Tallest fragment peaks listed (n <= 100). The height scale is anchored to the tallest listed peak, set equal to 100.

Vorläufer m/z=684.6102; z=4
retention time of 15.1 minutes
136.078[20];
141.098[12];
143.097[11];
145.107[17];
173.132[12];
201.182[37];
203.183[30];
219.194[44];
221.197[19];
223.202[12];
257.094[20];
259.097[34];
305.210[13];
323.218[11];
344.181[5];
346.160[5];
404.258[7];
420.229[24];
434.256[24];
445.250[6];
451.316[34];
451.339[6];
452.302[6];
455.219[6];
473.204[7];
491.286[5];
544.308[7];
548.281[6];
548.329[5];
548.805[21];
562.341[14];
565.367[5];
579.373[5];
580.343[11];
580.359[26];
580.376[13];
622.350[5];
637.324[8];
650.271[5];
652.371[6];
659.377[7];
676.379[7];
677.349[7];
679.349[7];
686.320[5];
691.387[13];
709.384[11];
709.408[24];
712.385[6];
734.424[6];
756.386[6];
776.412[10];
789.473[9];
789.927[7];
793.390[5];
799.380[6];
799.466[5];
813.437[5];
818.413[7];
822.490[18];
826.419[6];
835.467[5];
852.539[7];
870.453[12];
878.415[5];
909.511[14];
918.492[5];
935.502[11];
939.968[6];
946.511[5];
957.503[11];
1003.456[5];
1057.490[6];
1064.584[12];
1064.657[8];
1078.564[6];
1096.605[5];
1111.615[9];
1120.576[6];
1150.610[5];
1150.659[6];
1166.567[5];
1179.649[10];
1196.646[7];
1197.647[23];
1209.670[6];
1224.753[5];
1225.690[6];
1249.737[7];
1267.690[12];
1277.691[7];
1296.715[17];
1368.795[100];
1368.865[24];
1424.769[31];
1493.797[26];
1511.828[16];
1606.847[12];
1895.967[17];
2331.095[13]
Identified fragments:
305.210	whole tag
451.316	y_1
491.286	b_3^2
548.805	b_4^2
562.341	y_2-18
580.359	y_2
691.387	y_3-18
709.408	y_3
822.490	y_4
852.539	b_2
870.453	b_10^2
909.511	y_5
957.503	b_12^2
1078.564	b_14^2
1096.605	b_4
1179.649	b_5-18
1197.647	b_5
1296.715	b_6
1424.769	b_7
1493.797	b_8-18
1511.828	b_8
1895.967	b_12-18
Sequence: (itraq8)-DK(itraq8)EDTVQSLN(deam)SSLEEK(itraq8), medium, 80%; anything else, very low, 20%
Observed mass: 2734.412 Da

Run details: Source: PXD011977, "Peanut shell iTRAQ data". The specimen is from Arachis hypogaea. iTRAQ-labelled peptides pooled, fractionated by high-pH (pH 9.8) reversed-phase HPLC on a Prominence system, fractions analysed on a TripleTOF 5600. Experimental condition: run type: fraction series; material: shell; extract: high-pH reversed-phase peptide fraction; itraq channels: mixed treatment conditions. The proteins underwent trypsin digestion. Measured on TripleTOF 5600.